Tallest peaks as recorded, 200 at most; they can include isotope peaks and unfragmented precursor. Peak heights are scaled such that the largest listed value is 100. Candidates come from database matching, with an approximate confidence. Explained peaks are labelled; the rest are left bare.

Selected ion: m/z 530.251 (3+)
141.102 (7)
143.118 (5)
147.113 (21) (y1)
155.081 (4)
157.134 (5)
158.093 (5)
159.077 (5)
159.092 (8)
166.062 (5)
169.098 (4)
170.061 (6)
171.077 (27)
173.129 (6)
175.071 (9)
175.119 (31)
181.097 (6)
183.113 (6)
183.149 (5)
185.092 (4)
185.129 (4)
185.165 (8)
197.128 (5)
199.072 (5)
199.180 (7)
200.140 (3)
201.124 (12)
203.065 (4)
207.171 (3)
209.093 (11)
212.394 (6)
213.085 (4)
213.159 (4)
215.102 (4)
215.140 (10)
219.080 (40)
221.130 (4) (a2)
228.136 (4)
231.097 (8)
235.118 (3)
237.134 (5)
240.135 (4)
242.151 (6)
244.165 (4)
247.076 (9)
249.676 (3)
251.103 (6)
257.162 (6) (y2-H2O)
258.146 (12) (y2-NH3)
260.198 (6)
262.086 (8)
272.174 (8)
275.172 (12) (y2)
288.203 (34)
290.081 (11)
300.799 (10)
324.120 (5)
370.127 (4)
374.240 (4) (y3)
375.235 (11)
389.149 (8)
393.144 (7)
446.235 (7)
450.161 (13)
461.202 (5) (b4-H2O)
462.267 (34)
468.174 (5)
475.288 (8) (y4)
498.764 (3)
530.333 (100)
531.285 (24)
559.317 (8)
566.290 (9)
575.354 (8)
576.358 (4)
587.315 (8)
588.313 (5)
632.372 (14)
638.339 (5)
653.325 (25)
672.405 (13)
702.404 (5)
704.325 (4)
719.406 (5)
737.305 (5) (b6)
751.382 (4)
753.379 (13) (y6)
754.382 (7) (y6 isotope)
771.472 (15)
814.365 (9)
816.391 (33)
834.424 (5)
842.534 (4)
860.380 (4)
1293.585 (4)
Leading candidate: FTTEEEVDYTVQK - high
Modifications: none; Elemental formula: C70H105N15O27; Bond coverage: 6 of 12; Protein: Cysteine desulfurase (Nfs1, Q99P39); Measured neutral mass: 1587.731 Da

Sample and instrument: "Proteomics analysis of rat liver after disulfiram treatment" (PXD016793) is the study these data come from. The analysed material came from Rattus norvegicus. Experimental condition: strain: Sprague-Dawley; material: liver; treatment: none (standard diet alone); dose: 0 mg/kg body weight; medium: standard diet; time: 12 weeks. The sample was digested using trypsin. Precursors were fragmented using HCD; instrument: Q Exactive.